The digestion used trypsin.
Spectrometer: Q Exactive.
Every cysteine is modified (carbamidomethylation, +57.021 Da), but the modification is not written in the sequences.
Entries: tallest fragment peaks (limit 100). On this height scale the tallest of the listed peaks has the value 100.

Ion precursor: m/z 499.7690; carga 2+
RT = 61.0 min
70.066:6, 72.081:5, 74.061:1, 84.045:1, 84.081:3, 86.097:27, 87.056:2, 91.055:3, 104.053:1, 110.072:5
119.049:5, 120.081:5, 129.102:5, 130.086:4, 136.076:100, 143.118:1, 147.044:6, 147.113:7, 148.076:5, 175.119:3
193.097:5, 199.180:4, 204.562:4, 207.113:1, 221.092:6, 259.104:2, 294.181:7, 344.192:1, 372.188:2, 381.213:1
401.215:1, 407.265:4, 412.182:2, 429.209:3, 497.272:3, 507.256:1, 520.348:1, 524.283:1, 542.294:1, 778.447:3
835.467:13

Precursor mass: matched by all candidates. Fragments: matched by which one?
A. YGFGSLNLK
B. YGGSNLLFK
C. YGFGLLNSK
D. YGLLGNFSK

B = YGGSNLLFK.

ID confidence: high, 99%
Marked peaks:
mz,ion
136.076,imm. Y
86.097,imm. L/I
835.467,y8
147.113,y1
294.181,y2
221.092,b2
129.102,y1-H2O
193.097,a2
120.081,imm. F
130.086,y1-NH3
407.265,y3
84.081,imm. K-NH3
778.447,y7
372.188,GSNL internal
87.056,imm. N
259.104,GSN internal
381.213,y7-NH3++
520.348,y4